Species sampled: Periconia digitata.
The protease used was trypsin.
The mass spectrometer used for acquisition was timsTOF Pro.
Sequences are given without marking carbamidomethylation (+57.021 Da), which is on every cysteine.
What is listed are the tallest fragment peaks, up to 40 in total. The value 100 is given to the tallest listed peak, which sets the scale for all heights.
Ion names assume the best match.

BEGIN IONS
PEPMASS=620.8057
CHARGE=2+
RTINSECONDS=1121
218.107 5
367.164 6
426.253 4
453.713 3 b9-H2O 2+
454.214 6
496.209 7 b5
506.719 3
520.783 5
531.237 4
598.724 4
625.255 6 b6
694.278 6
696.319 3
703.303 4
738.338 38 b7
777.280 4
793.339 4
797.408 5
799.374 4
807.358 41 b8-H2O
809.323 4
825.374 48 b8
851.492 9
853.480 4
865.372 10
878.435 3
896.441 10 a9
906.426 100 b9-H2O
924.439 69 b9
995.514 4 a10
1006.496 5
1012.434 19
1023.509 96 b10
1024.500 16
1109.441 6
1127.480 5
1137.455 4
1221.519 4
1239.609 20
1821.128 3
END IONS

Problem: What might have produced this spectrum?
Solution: ASHAEELSVVQA
Certainty: 99%

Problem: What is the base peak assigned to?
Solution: That peak, m/z 906.426, is b9-H2O: the first 9 residues (ASHAEELSV), charge 1+ after loss of water.

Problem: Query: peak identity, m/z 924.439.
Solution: Identity of m/z 924.439: b9 - the first 9 residues (ASHAEELSV), charge 1+.

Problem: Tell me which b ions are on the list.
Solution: b5, b6, b7, b8, b9 and b10.

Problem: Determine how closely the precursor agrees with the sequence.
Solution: Expected m/z 620.8120; deviation -10.2 ppm.